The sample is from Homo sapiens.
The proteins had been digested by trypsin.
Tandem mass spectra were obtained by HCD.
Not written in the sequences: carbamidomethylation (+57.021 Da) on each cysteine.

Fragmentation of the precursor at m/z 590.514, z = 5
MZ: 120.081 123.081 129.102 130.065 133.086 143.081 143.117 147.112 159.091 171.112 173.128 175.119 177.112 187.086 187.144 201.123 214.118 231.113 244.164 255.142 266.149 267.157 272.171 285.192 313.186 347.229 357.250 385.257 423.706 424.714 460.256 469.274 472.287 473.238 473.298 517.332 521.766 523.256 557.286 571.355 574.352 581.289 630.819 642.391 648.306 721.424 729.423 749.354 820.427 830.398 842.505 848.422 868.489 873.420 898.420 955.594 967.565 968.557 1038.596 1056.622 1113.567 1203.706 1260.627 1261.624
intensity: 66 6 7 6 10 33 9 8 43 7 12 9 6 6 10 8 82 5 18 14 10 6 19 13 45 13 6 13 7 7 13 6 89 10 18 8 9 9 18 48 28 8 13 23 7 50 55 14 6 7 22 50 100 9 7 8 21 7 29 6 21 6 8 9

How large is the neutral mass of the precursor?
The m/z less the proton mass (1.00728), all multiplied by 5, is 2947.534 Da.

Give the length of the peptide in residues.
Its length is 27 residues.

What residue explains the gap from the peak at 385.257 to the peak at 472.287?
Here the gap is 87.030, a match for serine (S) with its residue mass of 87.032.

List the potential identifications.
VTGQHPEVPPAFWNNAFTLLSAVSLPR (confident)

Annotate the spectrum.
immonium F 120.081
internal AV-28 143.117
immonium W 159.091
internal AV 171.112
a2 173.128
y1 175.119
b2 201.123
y2-17 255.142
internal PPA 266.149
y2 272.171
y6-17^2 313.186
y3 385.257
b8^2 424.714
y4 472.287
b9^2 473.238
b10^2 521.766
b5 523.256
b11^2 557.286
y5 571.355
b12^2 630.819
y6 642.391
y7 729.423
b7 749.354
a8 820.427
y8 842.505
b8 848.422
b16^2 873.420
y9 955.594
b11 1113.567
y11 1203.706
b12 1260.627
b12 13C 1261.624

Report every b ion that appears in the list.
b2, b5, b7, b8, b9, b10, b11, b12 and b16.

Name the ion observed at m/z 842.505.
The peak at m/z 842.505 is y8: the last 8 residues (LSAVSLPR), charge 1+.